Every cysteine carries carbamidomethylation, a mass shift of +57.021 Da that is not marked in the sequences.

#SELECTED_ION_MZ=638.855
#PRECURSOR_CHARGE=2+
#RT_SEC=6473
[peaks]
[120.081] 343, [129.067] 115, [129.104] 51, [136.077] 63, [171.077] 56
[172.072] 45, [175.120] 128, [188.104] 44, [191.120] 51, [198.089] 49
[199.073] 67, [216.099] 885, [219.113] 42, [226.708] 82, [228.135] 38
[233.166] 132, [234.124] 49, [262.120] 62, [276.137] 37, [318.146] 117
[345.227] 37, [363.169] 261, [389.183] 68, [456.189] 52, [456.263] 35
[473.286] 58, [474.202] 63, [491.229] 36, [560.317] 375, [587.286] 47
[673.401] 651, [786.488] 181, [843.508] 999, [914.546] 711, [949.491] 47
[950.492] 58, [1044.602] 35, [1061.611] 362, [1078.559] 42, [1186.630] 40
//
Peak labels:
y1 175.120
y3 345.227
y4 473.286
y5 560.317
y6 673.401
y7 786.488
y8 843.508
y9 914.546
y10 1061.611
b2 216.099
b3 363.169
b5 491.229
y4-NH3 456.263
b2-H2O 198.089
b2-NH3 199.073
b5-NH3 474.202
b6-NH3 587.286
a2 188.104
int AG 129.067
int FA-CO 191.120
int FA 219.113
int NF-CO 234.124
int NF 262.120
int FAG 276.137
immonium F 120.081
Interpretation: TNFAGILSQGLR - near certain
Mods: none
Explained intensity: 86%
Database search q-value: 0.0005
Measured neutral mass: 1275.695 Da
Peptide ends: one end was not made by the enzyme
Stretches of unproven order: T1-N2, G10-L11

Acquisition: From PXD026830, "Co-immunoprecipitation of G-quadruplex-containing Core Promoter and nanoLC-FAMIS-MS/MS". Biological source: Homo sapiens. Digestion enzyme: trypsin. Data were collected with HCD fragmentation on Orbitrap Exploris 480.